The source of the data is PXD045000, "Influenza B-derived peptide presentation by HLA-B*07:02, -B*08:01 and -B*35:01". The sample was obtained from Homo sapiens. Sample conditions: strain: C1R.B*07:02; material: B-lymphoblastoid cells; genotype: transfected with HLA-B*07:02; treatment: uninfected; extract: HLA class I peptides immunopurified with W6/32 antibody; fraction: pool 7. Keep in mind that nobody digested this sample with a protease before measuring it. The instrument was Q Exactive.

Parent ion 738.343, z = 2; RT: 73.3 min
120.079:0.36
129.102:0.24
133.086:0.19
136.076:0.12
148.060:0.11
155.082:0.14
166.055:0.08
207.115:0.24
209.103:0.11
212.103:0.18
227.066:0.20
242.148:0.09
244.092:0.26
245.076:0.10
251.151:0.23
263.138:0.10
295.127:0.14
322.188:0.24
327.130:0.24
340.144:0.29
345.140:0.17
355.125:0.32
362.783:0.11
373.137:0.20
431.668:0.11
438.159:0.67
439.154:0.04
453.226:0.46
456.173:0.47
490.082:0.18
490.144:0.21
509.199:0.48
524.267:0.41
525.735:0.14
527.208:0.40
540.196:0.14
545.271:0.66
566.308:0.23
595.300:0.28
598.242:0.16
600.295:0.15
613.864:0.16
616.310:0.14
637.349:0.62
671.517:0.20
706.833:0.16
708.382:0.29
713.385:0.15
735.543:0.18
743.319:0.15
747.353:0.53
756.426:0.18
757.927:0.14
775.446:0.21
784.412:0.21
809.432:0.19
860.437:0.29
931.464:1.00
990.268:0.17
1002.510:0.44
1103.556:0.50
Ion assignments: 148.06 y1, 295.13 y2, 545.27 y4, 616.31 y5, 747.35 y6, 860.44 y7, 931.46 y8, 1002.51 y9, 1103.56 y10, 245.08 b2, 373.14 b3, 227.07 b2-H2O, 355.13 b3-H2O, 456.17 b4-H2O, 527.21 b5-H2O, 598.24 b6-H2O, 525.74 b10-H2O++, 345.14 a3, 209.10 int AH, 244.09 int DQ, 251.15 int HL, 322.19 int AHL, 340.14 int MAH, 453.23 int LMAH, 120.08 F immonium
Proposed peptide: EDQTAALMAHLFE [high]
Bonds covered: 10 of 12
Organism: Homo sapiens
Observed mass: 1474.671 Da
Stretches of unproven order: E1-D2, H10-L11